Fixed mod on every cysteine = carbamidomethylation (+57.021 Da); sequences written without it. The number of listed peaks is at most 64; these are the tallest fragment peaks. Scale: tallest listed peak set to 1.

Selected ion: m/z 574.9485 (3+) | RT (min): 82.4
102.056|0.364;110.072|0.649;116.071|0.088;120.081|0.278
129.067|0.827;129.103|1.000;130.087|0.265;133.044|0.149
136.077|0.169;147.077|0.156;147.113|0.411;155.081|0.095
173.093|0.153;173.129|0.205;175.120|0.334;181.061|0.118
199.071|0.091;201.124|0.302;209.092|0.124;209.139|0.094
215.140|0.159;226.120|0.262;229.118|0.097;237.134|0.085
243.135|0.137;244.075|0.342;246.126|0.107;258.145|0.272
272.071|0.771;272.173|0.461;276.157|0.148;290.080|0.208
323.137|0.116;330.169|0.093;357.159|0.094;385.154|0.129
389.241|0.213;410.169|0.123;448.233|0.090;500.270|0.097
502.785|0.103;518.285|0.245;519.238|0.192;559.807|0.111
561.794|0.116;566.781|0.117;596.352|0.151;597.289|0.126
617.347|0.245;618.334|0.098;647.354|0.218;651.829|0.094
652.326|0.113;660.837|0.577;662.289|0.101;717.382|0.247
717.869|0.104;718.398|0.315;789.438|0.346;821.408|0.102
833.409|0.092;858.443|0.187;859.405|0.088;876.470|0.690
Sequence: ECISDNKSATVELEK
Confidence in the match: very strong
Close rivals: n/a
Formula: C70H119N19O29S
Calculated monoisotopic mass: 1721.8142 Da
Precursor error: +5.5 ppm
Matched intensity: 57%
Source protein: Microtubule-actin cross-linking factor 1, isoforms 6/7 (MACF1, O94854)
Protein positions: 2056-2070
Observed mass: 1721.824 Da
Order not shown by the fragments: E1-C2, S4-D5
Assignments:
102.056 a1+
129.103 y1-H2O+
130.087 y1-NH3+
133.044 C(cam) immonium
147.113 y1+
155.081 internal AT-H2O
173.093 internal AT
173.129 internal IS-CO
201.124 internal IS
215.140 internal EL-CO
229.118 internal VE
243.135 internal EL
258.145 y2-H2O+
272.071 b2-H2O+
276.157 y2+
290.080 b2+
330.169 internal TVE
385.154 b3-H2O+
389.241 y3+
500.270 y4-H2O+
502.785 y9++
518.285 y4+
559.807 y10++
617.347 y5+
651.829 y12-H2O++
652.326 y12-NH3++
660.837 y12++
717.382 y13++
718.398 y6+
789.438 y7+
876.470 y8+

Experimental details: Organism of origin: Homo sapiens. Digest: trypsin. The data were collected using HCD fragmentation.